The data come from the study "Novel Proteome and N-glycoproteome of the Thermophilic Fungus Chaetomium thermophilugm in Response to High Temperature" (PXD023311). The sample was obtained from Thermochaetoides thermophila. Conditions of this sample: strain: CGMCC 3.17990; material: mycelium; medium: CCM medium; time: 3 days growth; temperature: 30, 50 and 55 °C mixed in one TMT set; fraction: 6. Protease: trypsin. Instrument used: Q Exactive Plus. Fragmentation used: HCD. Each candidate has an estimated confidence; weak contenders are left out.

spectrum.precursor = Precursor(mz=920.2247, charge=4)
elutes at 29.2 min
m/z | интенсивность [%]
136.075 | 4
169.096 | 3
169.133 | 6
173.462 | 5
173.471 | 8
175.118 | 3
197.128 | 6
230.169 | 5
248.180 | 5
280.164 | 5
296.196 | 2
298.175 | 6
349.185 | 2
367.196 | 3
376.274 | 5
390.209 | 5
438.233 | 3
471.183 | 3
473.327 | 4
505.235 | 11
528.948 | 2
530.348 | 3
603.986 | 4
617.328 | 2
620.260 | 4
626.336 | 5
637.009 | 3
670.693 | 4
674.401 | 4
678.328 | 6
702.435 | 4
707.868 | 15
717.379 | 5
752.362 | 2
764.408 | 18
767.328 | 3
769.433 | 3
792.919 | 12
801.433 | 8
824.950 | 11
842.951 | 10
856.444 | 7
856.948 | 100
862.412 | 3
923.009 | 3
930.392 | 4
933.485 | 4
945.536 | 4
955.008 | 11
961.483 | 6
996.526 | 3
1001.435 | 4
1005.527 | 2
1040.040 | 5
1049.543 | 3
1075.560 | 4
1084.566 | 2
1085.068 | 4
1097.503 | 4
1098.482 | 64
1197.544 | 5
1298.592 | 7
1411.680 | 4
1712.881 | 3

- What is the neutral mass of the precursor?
  In daltons, 3676.870, from (m/z − 1.00728) × 4.

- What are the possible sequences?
  [TMT6plex]-M[Oxidation]K[TMT6plex]ETAESYLGQPVTSAVITVPAYFN[Deamidated]DSQR
Estimated probability: 0.99
Other candidates: none close

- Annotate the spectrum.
  136.075  imm. Y
169.096  internal PA
169.133  internal PV-CO
175.118  y1
197.128  internal PV
230.169  whole tag
280.164  internal PVT-H2O
298.175  internal PVT
390.209  y3
505.235  y4
617.328  b7-H2O(2+)
620.260  y5
626.336  b7(2+)
707.868  b8(2+)
764.408  b9(2+)
767.328  y6
792.919  b10(2+)
856.948  b11(2+)
930.392  y7
955.008  b13(2+)
996.526  b14-H2O(2+)
1001.435  y8
1005.527  b14(2+)
1040.040  b15-H2O(2+)
1075.560  b16-H2O(2+)
1084.566  b16(2+)
1085.068  b16(2+) isotope
1098.482  y9
1197.544  y10
1298.592  y11
1411.680  y12
1712.881  b11

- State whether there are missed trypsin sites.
  Missed after K2; count 1.

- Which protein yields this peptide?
  Heat shock protein 70-like protein (CTHT_0007430, G0RYP6, Chaetomium thermophilum), residues 125 to 153.